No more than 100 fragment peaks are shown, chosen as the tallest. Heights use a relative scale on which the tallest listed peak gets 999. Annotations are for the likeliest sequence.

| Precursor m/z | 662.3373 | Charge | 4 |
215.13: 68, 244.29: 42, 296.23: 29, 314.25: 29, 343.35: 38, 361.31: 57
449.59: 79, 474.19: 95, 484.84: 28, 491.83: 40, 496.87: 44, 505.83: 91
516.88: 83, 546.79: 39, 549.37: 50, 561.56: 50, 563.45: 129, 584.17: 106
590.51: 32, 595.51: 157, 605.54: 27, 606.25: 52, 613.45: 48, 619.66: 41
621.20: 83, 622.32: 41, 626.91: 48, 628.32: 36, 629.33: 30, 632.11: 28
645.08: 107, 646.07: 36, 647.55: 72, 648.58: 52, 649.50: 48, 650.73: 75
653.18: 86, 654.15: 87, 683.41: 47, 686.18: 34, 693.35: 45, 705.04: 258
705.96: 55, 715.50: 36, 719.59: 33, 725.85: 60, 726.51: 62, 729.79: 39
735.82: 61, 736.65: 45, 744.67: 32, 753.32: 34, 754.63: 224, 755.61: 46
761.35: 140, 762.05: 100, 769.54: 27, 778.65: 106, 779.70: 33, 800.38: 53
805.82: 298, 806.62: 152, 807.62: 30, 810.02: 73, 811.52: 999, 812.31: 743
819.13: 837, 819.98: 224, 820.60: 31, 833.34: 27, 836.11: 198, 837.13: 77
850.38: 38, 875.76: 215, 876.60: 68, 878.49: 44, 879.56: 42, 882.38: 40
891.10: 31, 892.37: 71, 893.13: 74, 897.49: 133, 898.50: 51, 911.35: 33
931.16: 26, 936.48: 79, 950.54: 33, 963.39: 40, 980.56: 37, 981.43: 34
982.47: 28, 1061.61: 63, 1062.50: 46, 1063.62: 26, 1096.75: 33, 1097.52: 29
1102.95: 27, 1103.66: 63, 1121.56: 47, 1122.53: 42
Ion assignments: 705.04 -> y11++ | 761.35 -> y12++ +L | 819.13 -> y13++ +D | 875.76 -> y14++ +L | 584.17 -> y14+++ | 778.65 -> y19+++ | 811.52 -> y20+++ +V | 215.13 -> b2 +TL | 314.25 -> b3 +V | 654.15 -> b6 +KPD | 769.54 -> b7 +D | 897.49 -> b8 +Q | 505.83 -> b9++ +L | 563.45 -> b10++ +D | 898.50 -> b8 iso1
Proposed sequence: TLVKPDDQLDLNDQELKEEFTR (high, 99%)
Mods: none | Elemental formula: C114H184N30O42 | Calculated mass: 2645.3184 Da | Error: +0.6 ppm | Explained intensity: 36% | Neutral mass: 2645.320 Da

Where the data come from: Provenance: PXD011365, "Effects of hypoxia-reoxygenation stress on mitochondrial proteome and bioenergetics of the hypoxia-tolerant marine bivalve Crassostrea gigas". Source species: Magallana gigas. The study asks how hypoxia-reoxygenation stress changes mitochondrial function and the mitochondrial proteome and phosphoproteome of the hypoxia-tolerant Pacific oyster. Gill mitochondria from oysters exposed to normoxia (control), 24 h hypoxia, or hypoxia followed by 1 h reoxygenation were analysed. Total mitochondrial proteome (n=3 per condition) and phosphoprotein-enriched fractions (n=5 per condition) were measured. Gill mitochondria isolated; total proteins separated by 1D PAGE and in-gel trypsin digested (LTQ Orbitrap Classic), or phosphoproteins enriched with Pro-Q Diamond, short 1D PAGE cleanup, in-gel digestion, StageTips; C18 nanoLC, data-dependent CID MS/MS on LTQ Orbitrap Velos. Conditions of this sample: material: gill mitochondria; extract: phosphoprotein-enriched mitochondrial proteins. Digest: trypsin. Fragment tolerance: 0.5 m/z.